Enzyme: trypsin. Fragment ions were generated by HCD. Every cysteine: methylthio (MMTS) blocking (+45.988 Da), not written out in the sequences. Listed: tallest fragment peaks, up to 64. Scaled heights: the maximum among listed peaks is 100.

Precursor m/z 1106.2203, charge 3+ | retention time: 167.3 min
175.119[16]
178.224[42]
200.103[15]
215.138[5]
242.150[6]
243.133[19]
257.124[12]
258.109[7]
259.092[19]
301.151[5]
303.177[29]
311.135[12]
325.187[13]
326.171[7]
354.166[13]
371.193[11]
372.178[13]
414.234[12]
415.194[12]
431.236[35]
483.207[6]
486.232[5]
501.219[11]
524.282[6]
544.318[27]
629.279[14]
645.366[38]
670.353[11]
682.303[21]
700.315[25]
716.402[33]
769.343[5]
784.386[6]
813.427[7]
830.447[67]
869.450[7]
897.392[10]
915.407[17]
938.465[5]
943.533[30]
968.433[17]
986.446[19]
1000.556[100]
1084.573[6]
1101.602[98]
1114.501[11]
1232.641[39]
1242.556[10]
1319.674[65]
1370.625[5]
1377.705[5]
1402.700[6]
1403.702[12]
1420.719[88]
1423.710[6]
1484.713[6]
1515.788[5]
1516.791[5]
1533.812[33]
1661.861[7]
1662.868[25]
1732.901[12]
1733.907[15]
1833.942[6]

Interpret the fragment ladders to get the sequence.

The precursor is at m/z 1106.2203, its charge is 3+, and its neutral mass is 3315.639 Da.

y series read C-terminus first; origin at water plus a proton (19.018):
y1 175.119: +156.101 = R
y2 303.177: +128.058 = Q
y3 431.236: +128.059 = Q
y4 544.318: +113.082 = L/I
y5 645.366: +101.048 = T
y6 716.402: +71.036 = A
y7 830.447: +114.045 = N
y8 943.533: +113.086 = L/I
y9 1000.556: +57.023 = G
y10 1101.602: +101.046 = T
y11 1232.641: +131.039 = M
y12 1319.674: +87.033 = S
y13 1420.719: +101.045 = T
y14 1533.812: +113.093 = L/I
y15 1661.861: +128.049 = Q
y16 1732.901: +71.040 = A
y17 1833.942: +101.041 = T
From the last y ion to the whole peptide (MH+): 1482.70 = a gap of unknown composition

b series | from N-terminus | start H+ (1.007):
b2 259.092: +258.085 = maybe E + E
b3 372.178: +113.086 = L/I
b4 501.219: +129.041 = E
b5 629.279: +128.060 = Q
b6 700.315: +71.036 = A
b8 915.407: +215.092 = tentatively N + T, or Q + S, order unknown
b9 986.446: +71.039 = A
b10 1114.501: +128.055 = Q
b 1242.556: +128.055 = tentatively Q, or A + G, order unknown
b 1370.625: +128.069 = Q

The complement of y 1833.942 lies 113.09 from b 1370.625: L/I

These singly charged ions give only part of the sequence: {258.085}LEQA{215.092}AQ{128.055}QLTAQLTSMTGLNATLQQR. Each L may be isoleucine.

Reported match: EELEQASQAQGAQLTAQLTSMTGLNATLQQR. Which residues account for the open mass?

EE weighs 258.085, for the gap of 258.085.
SQ weighs 215.091, for the gap of 215.092.
GA weighs 128.059, for the gap of 128.055.
Its calculated mass is 3315.636 Da, and the precursor gives 3315.639.

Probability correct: 0.99
Assignments: 175.119 (y1), 200.103 (internal-QA), 215.138 (internal-LT), 242.150 (internal-QL), 243.133 (internal-EL), 257.124 (internal-QQ), 258.109 (internal-EQ), 259.092 (b2), 301.151 (internal-TAQ), 303.177 (y2), 354.166 (b3-H2O), 371.193 (internal-LEQ), 372.178 (b3), 414.234 (internal-AQLT), 415.194 (internal-QASQ), 431.236 (y3), 483.207 (b4-H2O), 501.219 (b4), 544.318 (y4), 629.279 (b5), 645.366 (y5), 682.303 (b6-H2O), 700.315 (b6), 716.402 (y6), 769.343 (b7-H2O), 813.427 (y7-NH3), 830.447 (y7), 897.392 (b8-H2O), 915.407 (b8), 943.533 (y8), 968.433 (b9-H2O), 986.446 (b9), 1000.556 (y9), 1084.573 (y10-NH3), 1101.602 (y10), 1114.501 (b10), 1232.641 (y11), 1242.556 (b12), 1319.674 (y12), 1370.625 (b13), 1402.700 (y13-H2O), 1403.702 (y13-NH3), 1420.719 (y13), 1515.788 (y14-H2O), 1516.791 (y14-NH3), 1533.812 (y14), 1661.861 (y15), 1732.901 (y16), 1733.907 (y16 iso1), 1833.942 (y17)